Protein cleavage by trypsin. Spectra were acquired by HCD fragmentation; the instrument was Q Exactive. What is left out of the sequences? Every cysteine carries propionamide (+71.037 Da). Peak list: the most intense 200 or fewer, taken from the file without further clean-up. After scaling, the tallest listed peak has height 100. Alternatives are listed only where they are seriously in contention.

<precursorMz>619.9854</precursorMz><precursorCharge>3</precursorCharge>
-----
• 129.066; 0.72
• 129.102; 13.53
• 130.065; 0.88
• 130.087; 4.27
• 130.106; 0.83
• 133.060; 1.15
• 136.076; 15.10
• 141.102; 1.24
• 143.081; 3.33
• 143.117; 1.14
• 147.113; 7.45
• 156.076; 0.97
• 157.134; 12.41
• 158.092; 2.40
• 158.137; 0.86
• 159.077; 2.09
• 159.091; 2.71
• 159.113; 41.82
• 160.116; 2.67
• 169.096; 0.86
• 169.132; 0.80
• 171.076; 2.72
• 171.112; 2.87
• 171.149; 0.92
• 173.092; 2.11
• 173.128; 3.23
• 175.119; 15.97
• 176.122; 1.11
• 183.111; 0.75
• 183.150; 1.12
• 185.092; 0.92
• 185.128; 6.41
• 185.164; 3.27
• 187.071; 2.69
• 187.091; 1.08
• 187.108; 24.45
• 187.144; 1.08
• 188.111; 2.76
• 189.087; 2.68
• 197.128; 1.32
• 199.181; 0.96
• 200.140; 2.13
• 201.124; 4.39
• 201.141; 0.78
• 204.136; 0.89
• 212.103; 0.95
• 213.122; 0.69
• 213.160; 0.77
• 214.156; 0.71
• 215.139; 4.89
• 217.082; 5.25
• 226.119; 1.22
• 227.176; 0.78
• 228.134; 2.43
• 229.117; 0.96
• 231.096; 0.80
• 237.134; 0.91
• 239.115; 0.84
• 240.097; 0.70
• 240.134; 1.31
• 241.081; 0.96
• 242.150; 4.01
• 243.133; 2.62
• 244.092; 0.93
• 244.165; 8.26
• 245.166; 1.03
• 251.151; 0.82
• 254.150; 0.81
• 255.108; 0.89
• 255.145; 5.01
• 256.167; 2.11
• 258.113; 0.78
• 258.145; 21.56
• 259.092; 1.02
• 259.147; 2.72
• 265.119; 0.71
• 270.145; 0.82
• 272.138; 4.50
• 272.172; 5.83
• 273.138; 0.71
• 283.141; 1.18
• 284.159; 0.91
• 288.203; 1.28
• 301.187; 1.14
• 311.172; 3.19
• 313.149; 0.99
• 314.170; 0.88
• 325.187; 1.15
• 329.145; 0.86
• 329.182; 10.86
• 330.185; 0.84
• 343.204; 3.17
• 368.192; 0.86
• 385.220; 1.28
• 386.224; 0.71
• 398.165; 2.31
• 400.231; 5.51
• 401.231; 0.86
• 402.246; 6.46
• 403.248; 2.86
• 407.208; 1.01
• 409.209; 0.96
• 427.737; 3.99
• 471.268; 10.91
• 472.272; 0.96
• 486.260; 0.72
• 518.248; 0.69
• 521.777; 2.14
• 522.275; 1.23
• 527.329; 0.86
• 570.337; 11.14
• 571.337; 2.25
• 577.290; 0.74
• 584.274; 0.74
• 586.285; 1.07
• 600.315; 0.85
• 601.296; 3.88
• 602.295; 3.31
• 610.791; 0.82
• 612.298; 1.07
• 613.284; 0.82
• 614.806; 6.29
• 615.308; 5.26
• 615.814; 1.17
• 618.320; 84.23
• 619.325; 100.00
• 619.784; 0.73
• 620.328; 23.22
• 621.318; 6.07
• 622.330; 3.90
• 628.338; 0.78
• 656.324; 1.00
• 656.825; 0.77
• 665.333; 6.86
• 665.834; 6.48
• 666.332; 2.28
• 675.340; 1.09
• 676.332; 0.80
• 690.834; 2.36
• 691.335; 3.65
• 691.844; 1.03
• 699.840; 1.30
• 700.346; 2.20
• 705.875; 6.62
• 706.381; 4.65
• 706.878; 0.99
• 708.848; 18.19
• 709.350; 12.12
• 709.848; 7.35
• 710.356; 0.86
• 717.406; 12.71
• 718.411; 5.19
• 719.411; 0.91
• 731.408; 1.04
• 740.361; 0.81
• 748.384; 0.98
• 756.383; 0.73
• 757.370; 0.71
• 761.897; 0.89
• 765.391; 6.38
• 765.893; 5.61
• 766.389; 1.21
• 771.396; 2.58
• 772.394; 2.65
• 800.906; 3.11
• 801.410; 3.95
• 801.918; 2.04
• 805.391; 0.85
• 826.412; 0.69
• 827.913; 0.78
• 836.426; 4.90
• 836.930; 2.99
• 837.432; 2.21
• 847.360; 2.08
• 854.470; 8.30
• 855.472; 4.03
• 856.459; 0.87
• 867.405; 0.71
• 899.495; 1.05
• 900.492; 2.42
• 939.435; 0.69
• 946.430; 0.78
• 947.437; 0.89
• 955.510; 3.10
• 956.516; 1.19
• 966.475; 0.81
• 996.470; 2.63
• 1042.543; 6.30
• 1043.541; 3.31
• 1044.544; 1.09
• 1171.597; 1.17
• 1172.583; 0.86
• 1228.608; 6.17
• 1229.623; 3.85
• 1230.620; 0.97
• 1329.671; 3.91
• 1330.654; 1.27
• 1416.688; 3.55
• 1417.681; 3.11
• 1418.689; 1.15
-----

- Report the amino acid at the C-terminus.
  That is arginine (R).

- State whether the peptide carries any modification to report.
  No modification to report.

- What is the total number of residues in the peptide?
  The peptide is 19 residues long.

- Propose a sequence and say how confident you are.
  SVAAISTGESTHFVAGAPR
Assignment confidence: almost certain

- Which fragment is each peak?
    129.066 int(AG)
  143.081 int(AA)
  143.117 int(VA-CO)
  157.134 int(AI-CO)
  158.092 y1-NH3
  158.137 int(AI-CO) M+1
  159.077 int(TG)
  159.113 a2
  160.116 a2 M+1
  169.096 b2-H2O
  171.076 int(ST-H2O)
  171.112 int(VA)
  173.128 int(IS-CO)
  175.119 y1
  176.122 y1 M+1
  183.111 int(IS-H2O)
  185.128 int(AI)
  187.071 int(GE)
  187.108 b2
  188.111 b2 M+1
  189.087 int(ST)
  201.124 int(IS)
  217.082 int(ES)
  226.119 int(GAP)
  228.134 int(VAG)
  239.115 int(TH)
  240.134 b3-H2O
  242.150 int(VAA)
  255.145 y2-NH3
  256.167 int(AAI)
  258.145 b3
  259.147 b3 M+1
  272.172 y2
  301.187 a4
  311.172 b4-H2O
  329.182 b4
  330.185 b4 M+1
  400.231 y4
  401.231 y4 M+1
  427.737 y8²⁺
  471.268 y5
  472.272 y5 M+1
  521.777 y10²⁺
  522.275 y10²⁺ M+1
  570.337 y6
  571.337 y6 M+1
  577.290 y11-H2O²⁺
  614.806 y12²⁺
  615.308 y12²⁺ M+1
  615.814 y12²⁺ M+2
  656.324 y13-H2O²⁺
  656.825 y13-H2O²⁺ M+1
  665.333 y13²⁺
  665.834 y13²⁺ M+1
  666.332 y13²⁺ M+2
  699.840 y14-H2O²⁺
  700.346 y14-H2O²⁺ M+1
  708.848 y14²⁺
  709.350 y14²⁺ M+1
  709.848 y14²⁺ M+2
  710.356 y14²⁺ M+3
  717.406 y7
  718.411 y7 M+1
  719.411 y7 M+2
  756.383 y15-H2O²⁺
  765.391 y15²⁺
  765.893 y15²⁺ M+1
  766.389 y15²⁺ M+2
  800.906 y16²⁺
  801.410 y16²⁺ M+1
  801.918 y16²⁺ M+2
  827.913 y17-NH3²⁺
  836.426 y17²⁺
  836.930 y17²⁺ M+1
  837.432 y17²⁺ M+2
  854.470 y8
  855.472 y8 M+1
  955.510 y9
  956.516 y9 M+1
  1042.543 y10
  1043.541 y10 M+1
  1044.544 y10 M+2
  1171.597 y11
  1228.608 y12
  1416.688 y14
  1417.681 y14 M+1
  1418.689 y14 M+2

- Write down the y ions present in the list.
  y1, y2, y4, y5, y6, y7, y8, y9, y10, y11, y12, y13, y14, y15, y16 and y17.